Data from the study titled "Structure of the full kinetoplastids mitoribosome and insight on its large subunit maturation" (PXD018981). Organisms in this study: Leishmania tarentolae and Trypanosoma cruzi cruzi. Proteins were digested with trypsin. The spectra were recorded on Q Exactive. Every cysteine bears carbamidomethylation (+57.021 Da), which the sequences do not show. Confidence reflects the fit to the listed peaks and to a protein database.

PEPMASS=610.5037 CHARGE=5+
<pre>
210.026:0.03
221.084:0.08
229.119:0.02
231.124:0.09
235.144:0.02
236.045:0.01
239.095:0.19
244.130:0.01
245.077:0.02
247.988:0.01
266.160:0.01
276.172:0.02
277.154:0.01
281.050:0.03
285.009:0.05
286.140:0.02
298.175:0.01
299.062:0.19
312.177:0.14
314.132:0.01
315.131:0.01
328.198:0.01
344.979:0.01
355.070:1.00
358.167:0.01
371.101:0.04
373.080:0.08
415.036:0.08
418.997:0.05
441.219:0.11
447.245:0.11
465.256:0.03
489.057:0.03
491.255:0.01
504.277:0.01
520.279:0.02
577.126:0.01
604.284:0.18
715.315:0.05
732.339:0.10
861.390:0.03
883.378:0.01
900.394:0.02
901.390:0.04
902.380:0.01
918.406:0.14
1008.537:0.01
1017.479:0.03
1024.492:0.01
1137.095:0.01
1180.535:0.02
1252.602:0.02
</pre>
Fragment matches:
  312.177 y2
  441.219 y3
  604.284 y4
  732.339 y5
  861.390 y6
  918.406 y7
  1017.479 y8
  1180.535 y9
  328.198 b3
  465.256 b4
  1008.537 b9
  1252.602 b11
  715.315 y5-NH3
  358.167 y5-NH3 2+
  900.394 y7-H2O
  901.390 y7-NH3
  447.245 b4-H2O
  286.140 internal VGE
  315.131 internal GEQ
  520.279 internal KDIY
Top candidate: AQKHPMTTLDELFKDIYVGEQYEHR (99%)
Modified residues: none; Elemental formula: C136H206N36O42S; Calculated mass: 3047.4811 Da; Error: +0.3 ppm; Explained intensity: 33%; Bond coverage: 12 of 24; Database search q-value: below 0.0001; Protein's organism: Leishmania tarentolae; Precursor neutral mass: 3047.482 Da; Residues the ladder does not order: A1-K3, P5-L9, D10-E11, L12-I16, H24-R25